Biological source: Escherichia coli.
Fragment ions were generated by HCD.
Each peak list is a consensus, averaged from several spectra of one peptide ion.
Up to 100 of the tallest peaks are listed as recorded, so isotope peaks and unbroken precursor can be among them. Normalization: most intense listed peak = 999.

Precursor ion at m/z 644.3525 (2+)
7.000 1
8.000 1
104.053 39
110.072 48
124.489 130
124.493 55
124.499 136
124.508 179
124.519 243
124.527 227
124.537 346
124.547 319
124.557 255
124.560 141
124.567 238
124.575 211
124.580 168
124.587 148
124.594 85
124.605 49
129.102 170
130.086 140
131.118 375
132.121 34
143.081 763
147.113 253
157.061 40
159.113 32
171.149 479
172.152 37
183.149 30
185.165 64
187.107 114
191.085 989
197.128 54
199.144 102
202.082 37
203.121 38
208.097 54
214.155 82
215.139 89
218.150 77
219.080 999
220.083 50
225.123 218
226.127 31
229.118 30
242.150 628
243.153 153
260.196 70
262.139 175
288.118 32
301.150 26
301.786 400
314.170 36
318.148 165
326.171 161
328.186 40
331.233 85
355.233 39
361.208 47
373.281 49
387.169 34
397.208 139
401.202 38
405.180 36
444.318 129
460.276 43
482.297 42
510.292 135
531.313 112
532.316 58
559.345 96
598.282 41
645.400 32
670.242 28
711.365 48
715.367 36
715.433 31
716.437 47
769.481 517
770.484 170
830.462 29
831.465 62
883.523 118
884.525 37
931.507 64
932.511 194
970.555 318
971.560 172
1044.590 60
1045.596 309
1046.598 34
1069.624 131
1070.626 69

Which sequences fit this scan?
{"SMVSNPIDALLK": "99%"}

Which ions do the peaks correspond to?
219.080 is b2+, 191.085 is a2+, 769.481 is y7+, 970.555 is y9+, 147.113 is y1+, 971.560 is y9+ isotope, 129.102 is y1-H2O+, 770.484 is y7+ isotope, 318.148 is b3+, 326.171 is int. PID, 130.086 is y1-NH3+, 397.208 is int. PIDA, 510.292 is int. PIDAL, 1069.624 is y10+, 444.318 is y4+, 883.523 is y8+, 559.345 is y5+, 260.196 is y2+, 1070.626 is y10+ isotope, 220.083 is b2+ isotope, 373.281 is y3+, 104.053 is immonium M, 884.525 is y8+ isotope, 405.180 is b4+, 387.169 is b4-H2O+, 301.150 is int. VSN

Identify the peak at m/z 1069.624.
The ion observed at m/z 1069.624 is y10+. It represents the last 10 residues (VSNPIDALLK), charge 1+.

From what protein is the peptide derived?
Serine/threonine transporter SstT (sstT, P0AGE4), residues 135 to 146.

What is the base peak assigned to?
The signal at m/z 219.080 corresponds to b2+, namely the first 2 residues (SM), charge 1+.

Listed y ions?
y1, y2, y3, y4, y5, y7, y8, y9 and y10.